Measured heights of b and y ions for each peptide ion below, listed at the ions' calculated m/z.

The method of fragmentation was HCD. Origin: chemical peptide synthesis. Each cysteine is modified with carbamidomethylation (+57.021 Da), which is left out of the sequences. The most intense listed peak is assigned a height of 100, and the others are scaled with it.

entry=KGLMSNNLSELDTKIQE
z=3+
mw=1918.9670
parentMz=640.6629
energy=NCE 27
#                 m/e               RelativeIntensity label
1                 148.06            42                y1
2                 276.12            12                y2
3                 299.21            4                 b3
4                 373.19            25                b7 2+
5                 389.20            4                 y3
6                 423.73            8                 y7 2+
7                 429.73            13                b8 2+
8                 430.25            16                b4
9                 473.24            23                b9 2+
10                517.30            13                y4
11                531.77            3                 y9 2+
12                537.77            5                 b10 2+
13                618.35            39                y5
14                631.32            14                b6
15                651.82            3                 b12 2+
16                702.35            3                 b13 2+
17                702.35            3                 y12 2+
18                733.37            75                y6
19                745.37            100               b7
20                766.39            4                 b14 2+
21                822.93            17                b15 2+
22                846.46            39                y7
23                858.45            36                b8
24                886.96            15                b16 2+
25                945.48            17                b9
26                975.50            21                y8
27                1062.53           31                y9
28                1074.52           39                b10
29                1187.61           1                 b11
30                1302.64           2                 b12

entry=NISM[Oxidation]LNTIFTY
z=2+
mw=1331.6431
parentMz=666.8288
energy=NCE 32
#                 m/e               RelativeIntensity label
1                 182.08            72                y1
2                 228.13            34                b2
3                 283.13            100               y2
4                 430.20            7                 y3
5                 462.20            19                b4
6                 575.29            8                 b5
7                 689.33            6                 b6
8                 790.38            25                b7

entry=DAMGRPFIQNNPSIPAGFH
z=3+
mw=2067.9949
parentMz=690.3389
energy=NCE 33
#                 m/e               RelativeIntensity label
1                 156.08            100               y1
2                 187.07            9                 b2
3                 264.63            5                 y5 2+
4                 303.15            6                 y2
5                 318.11            2                 b3
6                 360.17            8                 y3
7                 388.18            1                 b7 2+
8                 413.22            7                 y8 2+
9                 431.20            4                 y4
10                508.75            4                 b9 2+
11                528.26            60                y5
12                531.23            10                b5
13                565.77            2                 b10 2+
14                591.29            2                 y11 2+
15                622.80            3                 b11 2+
16                641.34            7                 y6
17                728.37            5                 y7
18                775.36            8                 b7
19                825.43            16                y8
20                888.44            12                b8
21                1016.50           5                 b9
22                1130.54           3                 b10
23                1244.58           4                 b11

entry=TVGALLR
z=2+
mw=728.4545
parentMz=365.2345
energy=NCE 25
#                 m/e               RelativeIntensity label
1                 175.12            3                 y1
2                 201.12            14                b2
3                 258.14            1                 b3
4                 288.20            1                 y2
5                 314.71            1                 y6 2+
6                 329.18            1                 b4
7                 401.29            2                 y3
8                 472.32            3                 y4
9                 529.35            100               y5
10                628.41            4                 y6

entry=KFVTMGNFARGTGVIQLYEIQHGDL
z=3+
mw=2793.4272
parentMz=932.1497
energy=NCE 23
#                 m/e               RelativeIntensity label
1                 132.10            10                y1
2                 276.17            26                b2
3                 375.24            34                b3
4                 441.21            78                y4
5                 476.29            15                b4
6                 569.27            29                y5
7                 607.33            23                b5
8                 682.35            25                y6
9                 684.35            12                b13 2+
10                733.88            49                b14 2+
11                790.42            66                b15 2+
12                811.39            25                y7
13                854.45            85                b16 2+
14                911.00            80                b17 2+
15                974.46            49                y8
16                992.53            18                b18 2+
17                1057.05           51                b19 2+
18                1087.54           24                y9
19                1094.56           85                y20 2+
20                1113.59           42                b20 2+
21                1160.08           48                y21 2+
22                1177.62           54                b21 2+
23                1210.60           100               y22 2+
24                1215.60           18                y10
25                1260.14           75                y23 2+
26                1333.67           66                y24 2+

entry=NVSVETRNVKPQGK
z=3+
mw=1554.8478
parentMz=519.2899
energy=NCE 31
#                 m/e               RelativeIntensity label
1                 147.11            2                 y1
2                 204.13            2                 y2
3                 214.12            11                b2
4                 301.15            2                 b3
5                 332.19            1                 y3
6                 393.71            1                 b7 2+
7                 429.25            13                y4
8                 463.78            1                 y8 2+
9                 514.30            7                 y9 2+
10                557.34            2                 y5
11                564.31            1                 b10 2+
12                578.83            7                 y10 2+
13                612.84            1                 b11 2+
14                628.36            11                y11 2+
15                671.88            100               y12 2+
16                676.87            1                 b12 2+
17                705.38            1                 b13 2+
18                721.41            5                 y13 2+
19                786.41            1                 b7
20                1027.60           1                 y9
21                1156.64           1                 y10

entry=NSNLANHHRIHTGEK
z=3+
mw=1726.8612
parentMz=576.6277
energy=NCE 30
#                 m/e               RelativeIntensity label
1                 147.11            6                 y1
2                 202.08            41                b2
3                 316.13            8                 b3
4                 434.22            7                 y4
5                 489.27            8                 y8 2+
6                 557.80            22                y9 2+
7                 571.28            68                y5
8                 614.82            22                y10 2+
9                 650.34            100               y11 2+
10                706.88            64                y12 2+
11                763.90            76                y13 2+
12                791.39            7                 b14 2+
13                807.42            38                y14 2+

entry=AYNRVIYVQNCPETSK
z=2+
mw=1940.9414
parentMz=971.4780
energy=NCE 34
#                 m/e               RelativeIntensity label
1                 147.11            37                y1
2                 234.14            43                y2
3                 335.19            67                y3
4                 505.25            28                b4
5                 561.29            100               y5
6                 717.40            49                b6
7                 721.32            20                y6
8                 880.47            48                b7
9                 979.54            42                b8
10                1107.59           25                b9
11                1221.64           40                b10
12                1225.55           16                y10
13                1381.67           20                b11

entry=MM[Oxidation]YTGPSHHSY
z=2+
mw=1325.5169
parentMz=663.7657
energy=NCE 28
#                 m/e               RelativeIntensity label
1                 182.08            12                y1
2                 269.11            11                y2
3                 279.08            75                b2
4                 392.67            5                 y7 2+
5                 406.17            23                y3
6                 442.15            63                b3
7                 461.18            2                 b8 2+
8                 524.73            18                y9 2+
9                 529.71            11                b9 2+
10                543.19            11                b4
11                573.23            19                b10 2+
12                598.25            9                 y10 2+
13                600.22            8                 b5
14                630.26            4                 y5
15                727.32            36                y6
16                784.34            77                y7
17                885.38            100               y8
18                921.36            5                 b8
19                1048.45           92                y9
20                1058.42           5                 b9